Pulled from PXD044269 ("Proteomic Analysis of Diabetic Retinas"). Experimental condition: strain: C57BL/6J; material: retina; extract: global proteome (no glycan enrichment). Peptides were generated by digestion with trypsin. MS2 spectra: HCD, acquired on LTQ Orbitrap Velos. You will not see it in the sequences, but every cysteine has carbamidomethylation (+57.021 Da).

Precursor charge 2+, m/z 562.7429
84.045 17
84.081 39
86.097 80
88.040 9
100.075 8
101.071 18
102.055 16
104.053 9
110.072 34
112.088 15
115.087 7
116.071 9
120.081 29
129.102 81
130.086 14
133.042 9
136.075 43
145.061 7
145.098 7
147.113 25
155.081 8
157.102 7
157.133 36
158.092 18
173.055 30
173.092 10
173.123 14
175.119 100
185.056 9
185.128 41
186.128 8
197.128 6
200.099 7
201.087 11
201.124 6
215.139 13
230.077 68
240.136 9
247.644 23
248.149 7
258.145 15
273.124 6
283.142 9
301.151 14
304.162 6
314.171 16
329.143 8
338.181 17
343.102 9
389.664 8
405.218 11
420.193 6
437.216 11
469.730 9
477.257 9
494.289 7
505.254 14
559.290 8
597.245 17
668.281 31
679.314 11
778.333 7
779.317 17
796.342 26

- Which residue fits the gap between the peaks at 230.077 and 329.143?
  The match is valine (V): gap 99.066, residue mass 99.068.

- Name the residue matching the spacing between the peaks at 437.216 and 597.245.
  With a residue mass of 160.031, cysteine (C) with carbamidomethylation matches the gap of 160.029.

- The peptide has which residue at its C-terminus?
  The residue is arginine (R).

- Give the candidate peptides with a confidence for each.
  DGGVQACFDR - confident

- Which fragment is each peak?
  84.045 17 Imm-Q-NH3
84.081 39 unknown
86.097 80 unknown
88.040 9 a_1
100.075 8 unknown
101.071 18 Imm-Q
102.055 16 unknown
104.053 9 unknown
110.072 34 unknown
112.088 15 Imm-R-NH3
115.087 7 unknown
116.071 9 unknown
120.081 29 Imm-F
129.102 81 unknown
130.086 14 unknown
133.042 9 Imm-C(cam)
136.075 43 unknown
145.061 7 a_2
145.098 7 unknown
147.113 25 unknown
155.081 8 unknown
157.102 7 unknown
157.133 36 unknown
158.092 18 y_1-NH3
173.055 30 b_2
173.092 10 unknown
173.123 14 unknown
175.119 100 y_1
185.056 9 unknown
185.128 41 unknown
186.128 8 unknown
197.128 6 unknown
200.099 7 unknown
201.087 11 unknown
201.124 6 unknown
215.139 13 unknown
230.077 68 b_3
240.136 9 unknown
247.644 23 unknown
248.149 7 unknown
258.145 15 unknown
273.124 6 unknown
283.142 9 unknown
301.151 14 a_4
304.162 6 unknown
314.171 16 unknown
329.143 8 b_4
338.181 17 unknown
343.102 9 unknown
389.664 8 y_6-H2O^2
405.218 11 unknown
420.193 6 unknown
437.216 11 y_3
469.730 9 unknown
477.257 9 unknown
494.289 7 unknown
505.254 14 unknown
559.290 8 unknown
597.245 17 y_4
668.281 31 y_5
679.314 11 unknown
778.333 7 y_6-H2O
779.317 17 y_6-NH3
796.342 26 y_6

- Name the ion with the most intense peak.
  Ion: y_1. m/z: 175.119. Corresponds to the last residue (R), charge 1+.